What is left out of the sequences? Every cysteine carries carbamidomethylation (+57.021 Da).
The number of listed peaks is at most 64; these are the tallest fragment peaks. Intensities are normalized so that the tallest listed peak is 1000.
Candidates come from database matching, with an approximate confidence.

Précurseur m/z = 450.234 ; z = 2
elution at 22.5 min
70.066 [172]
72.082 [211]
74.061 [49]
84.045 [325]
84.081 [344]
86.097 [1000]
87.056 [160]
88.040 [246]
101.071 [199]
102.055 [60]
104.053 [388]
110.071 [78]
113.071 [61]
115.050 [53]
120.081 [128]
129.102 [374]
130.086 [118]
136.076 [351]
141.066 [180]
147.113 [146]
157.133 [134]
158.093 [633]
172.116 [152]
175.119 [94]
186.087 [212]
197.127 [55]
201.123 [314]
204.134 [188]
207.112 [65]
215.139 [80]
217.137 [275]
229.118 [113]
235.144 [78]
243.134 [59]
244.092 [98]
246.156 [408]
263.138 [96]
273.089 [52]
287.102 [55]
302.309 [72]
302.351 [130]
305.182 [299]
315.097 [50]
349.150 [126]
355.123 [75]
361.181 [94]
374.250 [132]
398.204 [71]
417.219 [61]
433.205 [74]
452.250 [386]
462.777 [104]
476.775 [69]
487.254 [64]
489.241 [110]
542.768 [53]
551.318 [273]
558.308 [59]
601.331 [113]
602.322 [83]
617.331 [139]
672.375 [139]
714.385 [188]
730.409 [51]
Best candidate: NAYVFTGK
Estimated probability: 99%
Runners-up: -
Mods: none | Molecular formula: C42H62N10O12 | Calculated monoisotopic mass: 898.4549 Da | Backbone bonds with an ion: 6 of 7 | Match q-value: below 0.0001 | From protein: 40S ribosomal protein S7 (QR46_3263, A0A132NRT3) | Protein positions: 115-122 | Protein's organism: Giardia duodenalis | Order taken from the database: N1-A2
Peak identities: 72.082 is imm(V), 74.061 is imm(T), 84.081 is imm(K-NH3), 87.056 is a1, 120.081 is imm(F), 129.102 is y1-H2O, 130.086 is y1-NH3, 136.076 is imm(Y), 147.113 is y1, 158.093 is a2, 186.087 is b2, 204.134 is y2, 305.182 is y3, 349.150 is b3, 452.250 is y4, 551.318 is y5, 714.385 is y6

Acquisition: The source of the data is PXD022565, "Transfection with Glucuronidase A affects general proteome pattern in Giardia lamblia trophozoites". The sample was taken from Giardia duodenalis assemblage B. Sample conditions: strain: WBC6; material: trophozoites; genotype: wild type (untransfected); medium: modified TYI-S-33. Proteolysis: trypsin. Precursors were fragmented using HCD; instrument: Q Exactive HF.